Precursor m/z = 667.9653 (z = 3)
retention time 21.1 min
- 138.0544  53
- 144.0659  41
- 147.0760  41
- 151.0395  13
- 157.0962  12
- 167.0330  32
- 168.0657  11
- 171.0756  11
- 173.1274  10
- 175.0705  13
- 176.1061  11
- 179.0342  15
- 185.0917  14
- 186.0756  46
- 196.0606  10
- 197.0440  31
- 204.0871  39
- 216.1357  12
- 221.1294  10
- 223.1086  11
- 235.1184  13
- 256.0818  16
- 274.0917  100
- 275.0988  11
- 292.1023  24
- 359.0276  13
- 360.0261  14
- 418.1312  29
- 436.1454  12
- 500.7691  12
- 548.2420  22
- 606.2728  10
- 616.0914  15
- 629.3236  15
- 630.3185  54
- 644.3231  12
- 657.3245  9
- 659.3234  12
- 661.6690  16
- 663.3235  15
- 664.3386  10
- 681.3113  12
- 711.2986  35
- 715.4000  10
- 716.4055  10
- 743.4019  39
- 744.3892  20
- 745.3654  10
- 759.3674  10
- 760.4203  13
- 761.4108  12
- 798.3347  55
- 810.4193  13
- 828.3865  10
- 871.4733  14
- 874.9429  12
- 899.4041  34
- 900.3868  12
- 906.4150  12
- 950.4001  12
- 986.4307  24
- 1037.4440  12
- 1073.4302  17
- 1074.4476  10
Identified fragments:
mz,ion
548.2420,y5
711.2986,y6
798.3347,y7
899.4041,y8
986.4307,y9
1073.4302,y10
175.0705,b2
681.3113,b6
828.3865,b7
663.3235,b6-H2O
147.0760,a2
1074.4476,y10 13C
First choice: SSYSKQFTSSTSYNRGDS
Est. probability: 99%
Next best: none close
Molecular formula: C83H124N24O34 | Share of listed intensity explained: 23% | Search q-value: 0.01 | Species: Homo sapiens | Measured neutral mass: 2000.874 Da | Order not fixed by the main ion series: Y3-Q6, N14-S18

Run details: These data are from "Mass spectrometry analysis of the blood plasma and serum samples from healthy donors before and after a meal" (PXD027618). Species: Homo sapiens. Recorded for this sample: material: blood serum; clinical group: healthy; extract: endogenous peptides (below 10 kDa ultrafiltrate, C18 desalted). Was there a digestion step? No, the peptides were measured without protease treatment. The mass spectrometer was Q Exactive HF.